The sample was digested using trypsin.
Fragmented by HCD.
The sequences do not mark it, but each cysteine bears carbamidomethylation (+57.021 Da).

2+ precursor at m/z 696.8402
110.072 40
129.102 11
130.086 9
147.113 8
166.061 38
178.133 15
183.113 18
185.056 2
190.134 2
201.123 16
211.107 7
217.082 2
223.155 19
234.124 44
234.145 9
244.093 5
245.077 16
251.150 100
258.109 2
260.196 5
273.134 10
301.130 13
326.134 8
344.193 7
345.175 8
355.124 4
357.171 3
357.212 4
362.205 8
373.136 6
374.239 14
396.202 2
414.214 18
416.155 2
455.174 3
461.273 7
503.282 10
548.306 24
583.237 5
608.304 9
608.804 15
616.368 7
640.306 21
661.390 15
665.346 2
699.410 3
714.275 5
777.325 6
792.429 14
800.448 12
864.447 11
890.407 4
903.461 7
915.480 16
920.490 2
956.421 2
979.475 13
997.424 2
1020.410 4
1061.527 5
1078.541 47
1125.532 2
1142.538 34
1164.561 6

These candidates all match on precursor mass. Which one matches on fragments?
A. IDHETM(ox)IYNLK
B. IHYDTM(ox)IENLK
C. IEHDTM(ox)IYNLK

Answer: B (IHYDTM(ox)IENLK).

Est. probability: 90%
Assigned peaks:
147.113 → y(1)+
260.196 → y(2)+
374.239 → y(3)+
503.282 → y(4)+
616.368 → y(5)+
864.447 → y(7)+
979.475 → y(8)+
1142.538 → y(9)+
640.306 → y(10)++
251.150 → b(2)+
414.214 → b(3)+
777.325 → b(6)+
890.407 → b(7)+
129.102 → y(1)-H2O+
130.086 → y(1)-NH3+
357.212 → y(3)-NH3+
800.448 → y(7)-CH4SO+
915.480 → y(8)-CH4SO+
1078.541 → y(9)-CH4SO+
608.304 → y(10)-CH4SO++
396.202 → b(3)-H2O+
223.155 → a(2)+
217.082 → int DT
244.093 → int EN
273.134 → int HY-CO
301.130 → int HY
416.155 → int HYD
110.072 → H immonium